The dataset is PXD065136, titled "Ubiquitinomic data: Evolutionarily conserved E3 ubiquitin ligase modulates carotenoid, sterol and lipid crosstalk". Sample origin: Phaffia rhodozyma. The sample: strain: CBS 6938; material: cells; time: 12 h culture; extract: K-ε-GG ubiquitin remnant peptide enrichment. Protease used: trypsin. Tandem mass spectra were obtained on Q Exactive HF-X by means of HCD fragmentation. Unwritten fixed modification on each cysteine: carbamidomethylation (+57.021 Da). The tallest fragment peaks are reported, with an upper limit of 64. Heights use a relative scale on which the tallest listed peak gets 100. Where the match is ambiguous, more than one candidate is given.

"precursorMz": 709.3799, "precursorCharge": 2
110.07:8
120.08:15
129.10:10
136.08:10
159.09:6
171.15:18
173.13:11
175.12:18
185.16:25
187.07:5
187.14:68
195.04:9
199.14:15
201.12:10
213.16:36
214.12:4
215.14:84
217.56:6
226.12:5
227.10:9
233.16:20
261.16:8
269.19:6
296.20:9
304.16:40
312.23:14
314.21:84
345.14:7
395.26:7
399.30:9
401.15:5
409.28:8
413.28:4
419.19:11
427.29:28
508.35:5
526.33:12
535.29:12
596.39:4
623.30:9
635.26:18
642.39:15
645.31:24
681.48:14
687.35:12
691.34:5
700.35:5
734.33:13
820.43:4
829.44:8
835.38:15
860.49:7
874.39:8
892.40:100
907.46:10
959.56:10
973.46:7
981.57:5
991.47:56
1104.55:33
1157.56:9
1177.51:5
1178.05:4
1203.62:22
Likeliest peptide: TIVLVGTVTDDER
Confidence: confident
Next best: -
PTMs: none
Elemental formula: C60H104N16O23
Error: -0.5 ppm
Intensity explained: 68%
Source protein: 60s ribosomal protein l18 (A0A0F7SM17)
Residues: 138-150
Organism: Phaffia rhodozyma
Precursor neutral mass: 1416.745 Da
Residues whose order the peaks leave open: T1-I2, T9-D10
Matched peaks:
173.13  int. TV-28
175.12  y1
185.16  int. IV-28
187.14  a2
201.12  int. TV
213.16  int. IV
215.14  b2
296.20  b3-18
304.16  y2
312.23  int. VLV
314.21  b3
399.30  a4
409.28  b4-18
419.19  y3
427.29  b4
508.35  b5-18
635.26  y5
734.33  y6
835.38  y7
874.39  y8-18
892.40  y8
973.46  y9-18
981.57  b10-18
991.47  y9
1104.55  y10
1203.62  y11